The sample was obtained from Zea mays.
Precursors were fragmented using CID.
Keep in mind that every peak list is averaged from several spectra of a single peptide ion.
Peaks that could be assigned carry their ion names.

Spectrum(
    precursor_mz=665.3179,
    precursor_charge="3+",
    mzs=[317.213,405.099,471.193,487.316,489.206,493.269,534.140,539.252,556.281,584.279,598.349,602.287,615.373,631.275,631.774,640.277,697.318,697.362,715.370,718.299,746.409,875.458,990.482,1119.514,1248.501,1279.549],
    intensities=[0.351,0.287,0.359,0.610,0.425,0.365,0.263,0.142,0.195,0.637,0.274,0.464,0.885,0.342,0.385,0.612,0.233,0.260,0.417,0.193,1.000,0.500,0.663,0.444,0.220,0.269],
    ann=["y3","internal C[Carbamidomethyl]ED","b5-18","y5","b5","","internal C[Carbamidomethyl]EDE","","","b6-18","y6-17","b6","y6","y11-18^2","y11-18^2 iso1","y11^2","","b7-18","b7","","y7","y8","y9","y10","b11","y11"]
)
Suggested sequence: AGC[Carbamidomethyl]LSILC[Carbamidomethyl]EDEMQAVAVK
Match confidence: firm
Elemental formula: C82H140N22O29S3
Calculated monoisotopic mass: 1992.9319 Da
Explained intensity: 90%
Cleavages seen: 10 of 17
Order not shown by the fragments: A1-S5, A14-V15, A16-K18